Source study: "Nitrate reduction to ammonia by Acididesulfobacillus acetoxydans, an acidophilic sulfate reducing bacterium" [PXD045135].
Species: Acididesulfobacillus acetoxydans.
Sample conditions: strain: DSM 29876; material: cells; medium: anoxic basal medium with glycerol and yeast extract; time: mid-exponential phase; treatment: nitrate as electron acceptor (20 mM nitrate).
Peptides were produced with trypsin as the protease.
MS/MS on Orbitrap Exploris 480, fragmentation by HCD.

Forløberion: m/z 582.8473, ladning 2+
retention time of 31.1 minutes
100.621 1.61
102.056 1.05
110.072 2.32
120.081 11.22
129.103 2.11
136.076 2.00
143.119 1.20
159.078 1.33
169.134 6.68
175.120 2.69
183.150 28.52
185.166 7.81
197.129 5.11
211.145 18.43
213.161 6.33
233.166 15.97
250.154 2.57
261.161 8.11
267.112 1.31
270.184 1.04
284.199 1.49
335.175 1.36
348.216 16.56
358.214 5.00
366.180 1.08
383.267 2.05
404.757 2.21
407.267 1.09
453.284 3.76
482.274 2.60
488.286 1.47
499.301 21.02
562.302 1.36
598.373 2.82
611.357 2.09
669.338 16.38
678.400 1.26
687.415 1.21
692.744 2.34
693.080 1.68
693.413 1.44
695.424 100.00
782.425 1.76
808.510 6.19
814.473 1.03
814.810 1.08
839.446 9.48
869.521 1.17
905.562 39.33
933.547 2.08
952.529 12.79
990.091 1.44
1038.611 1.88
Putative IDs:
* VLLGLPYYAR (99%)
Modified residues: none
Molecular formula: C57H89N13O13
Monoisotopic mass: 1163.6703 Da
Precursor mass error: +8.4 ppm
Explained intensity: 16%
Cleavages seen: 5 of 9
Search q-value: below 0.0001
Taxon: Acididesulfobacillus acetoxydans
Measured neutral mass: 1163.680 Da
Stretches of unproven order: V1-L2, P6-A9
Explained peaks:
136.076 Y immonium
175.120 y1
185.166 a2
213.161 b2
335.175 y5 2+
383.267 b4
669.338 y5
782.425 y6
839.446 y7
952.529 y8
Apparently also in the isolation window: FLPLPVPQVR/2 at m/z 583.36, with b2 261.161, b3 358.214, y4 499.301, y5 598.373, y6 695.424, y7 808.510, y8 905.562